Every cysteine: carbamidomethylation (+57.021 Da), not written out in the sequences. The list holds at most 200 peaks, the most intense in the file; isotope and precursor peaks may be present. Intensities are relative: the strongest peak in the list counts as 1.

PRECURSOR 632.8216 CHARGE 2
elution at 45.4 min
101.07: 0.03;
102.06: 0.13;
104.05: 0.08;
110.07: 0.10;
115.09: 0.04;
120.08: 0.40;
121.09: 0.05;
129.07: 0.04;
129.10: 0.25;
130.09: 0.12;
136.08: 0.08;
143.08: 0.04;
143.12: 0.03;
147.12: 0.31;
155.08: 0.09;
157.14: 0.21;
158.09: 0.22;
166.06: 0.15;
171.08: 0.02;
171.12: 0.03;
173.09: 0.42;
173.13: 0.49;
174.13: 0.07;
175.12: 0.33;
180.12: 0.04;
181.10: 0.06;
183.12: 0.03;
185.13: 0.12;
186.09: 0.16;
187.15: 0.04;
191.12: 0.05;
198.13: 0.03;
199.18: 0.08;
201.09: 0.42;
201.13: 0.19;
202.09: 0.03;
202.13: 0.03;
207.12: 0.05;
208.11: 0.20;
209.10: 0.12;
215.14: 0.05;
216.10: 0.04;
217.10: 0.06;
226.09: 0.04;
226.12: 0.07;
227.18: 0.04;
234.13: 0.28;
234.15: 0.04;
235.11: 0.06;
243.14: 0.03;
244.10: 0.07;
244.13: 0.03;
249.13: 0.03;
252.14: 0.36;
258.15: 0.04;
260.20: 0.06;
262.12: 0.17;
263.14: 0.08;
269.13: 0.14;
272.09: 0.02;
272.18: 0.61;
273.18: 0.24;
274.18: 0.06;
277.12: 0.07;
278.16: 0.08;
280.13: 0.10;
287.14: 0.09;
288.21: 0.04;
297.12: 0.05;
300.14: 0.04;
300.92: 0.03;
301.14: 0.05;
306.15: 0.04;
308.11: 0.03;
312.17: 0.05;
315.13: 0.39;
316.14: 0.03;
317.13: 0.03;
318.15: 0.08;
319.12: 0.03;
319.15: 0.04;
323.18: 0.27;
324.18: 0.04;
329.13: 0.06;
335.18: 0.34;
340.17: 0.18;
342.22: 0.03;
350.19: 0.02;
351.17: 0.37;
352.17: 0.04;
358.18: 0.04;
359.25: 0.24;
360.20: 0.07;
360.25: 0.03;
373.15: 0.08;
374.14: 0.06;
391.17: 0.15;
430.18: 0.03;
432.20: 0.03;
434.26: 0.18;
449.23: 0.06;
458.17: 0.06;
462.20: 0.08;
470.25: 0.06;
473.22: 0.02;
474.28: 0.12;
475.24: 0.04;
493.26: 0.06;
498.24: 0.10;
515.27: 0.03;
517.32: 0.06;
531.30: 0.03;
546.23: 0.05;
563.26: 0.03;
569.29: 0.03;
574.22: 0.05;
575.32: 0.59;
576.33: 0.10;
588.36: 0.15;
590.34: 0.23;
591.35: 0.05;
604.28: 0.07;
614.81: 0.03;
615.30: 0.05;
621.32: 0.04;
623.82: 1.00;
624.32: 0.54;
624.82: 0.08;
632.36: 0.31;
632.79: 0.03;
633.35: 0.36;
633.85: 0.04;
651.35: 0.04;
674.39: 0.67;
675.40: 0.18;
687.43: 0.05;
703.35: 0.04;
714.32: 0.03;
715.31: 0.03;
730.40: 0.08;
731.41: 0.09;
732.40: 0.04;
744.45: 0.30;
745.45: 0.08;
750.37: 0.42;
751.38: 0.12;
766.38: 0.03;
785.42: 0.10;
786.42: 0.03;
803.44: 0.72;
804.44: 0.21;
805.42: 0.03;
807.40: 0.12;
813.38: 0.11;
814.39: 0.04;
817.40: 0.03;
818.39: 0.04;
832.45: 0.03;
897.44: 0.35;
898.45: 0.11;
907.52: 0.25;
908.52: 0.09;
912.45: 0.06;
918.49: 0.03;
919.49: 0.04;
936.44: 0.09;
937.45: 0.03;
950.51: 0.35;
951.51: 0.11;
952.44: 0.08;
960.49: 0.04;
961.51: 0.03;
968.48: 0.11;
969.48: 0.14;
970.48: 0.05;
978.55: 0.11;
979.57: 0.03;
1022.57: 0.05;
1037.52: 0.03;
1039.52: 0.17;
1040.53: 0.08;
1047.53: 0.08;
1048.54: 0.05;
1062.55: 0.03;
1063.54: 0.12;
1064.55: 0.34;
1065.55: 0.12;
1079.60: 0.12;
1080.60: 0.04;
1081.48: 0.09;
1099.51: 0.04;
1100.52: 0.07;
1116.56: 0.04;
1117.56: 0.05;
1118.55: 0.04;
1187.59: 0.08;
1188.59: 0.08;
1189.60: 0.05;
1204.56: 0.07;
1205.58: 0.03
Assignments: 175.12 (y1); 288.21 (y2); 359.25 (y3); 474.28 (y4); 575.32 (y5); 674.39 (y6); 803.44 (y7); 950.51 (y8); 1064.55 (y9); 201.09 (b2); 315.13 (b3); 462.20 (b4); 158.09 (y1-NH3); 342.22 (y3-NH3); 785.42 (y7-H2O); 1047.53 (y9-NH3); 297.12 (b3-H2O); 574.22 (b5-NH3); 173.09 (a2); 287.14 (a3); 623.82 (parent-H2O^2); 373.15 (internal-ENF-H2O); 391.17 (internal-ENF); 102.06 (E immonium); 120.08 (F immonium); 121.09 (F immonium M+1); 202.09 (b2 M+1); 316.14 (b3 M+1); 360.25 (y3 M+1); 576.33 (y5 M+1); 624.32 (parent-H2O^2 M+1); 624.82 (parent-H2O^2 M+2); 675.40 (y6 M+1); 786.42 (y7-H2O M+1); 804.44 (y7 M+1); 951.51 (y8 M+1); 1065.55 (y9 M+1)
Suggested sequence: AENFEVTDAIR
Conf.: very strong, 99%
Modified residues: none
Theoretical neutral mass: 1263.6095 Da
Error: +15.1 ppm
Matched intensity: 36%
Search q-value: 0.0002
Organism: Brochothrix thermosphacta
Residues whose order the peaks leave open: A1-E2

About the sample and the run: The sample: material: bacterial cells; medium: meat simulation medium; time: exponential growth phase. Peptides were produced with trypsin as the protease. Instrument and fragmentation method: Q Exactive HF-X, HCD.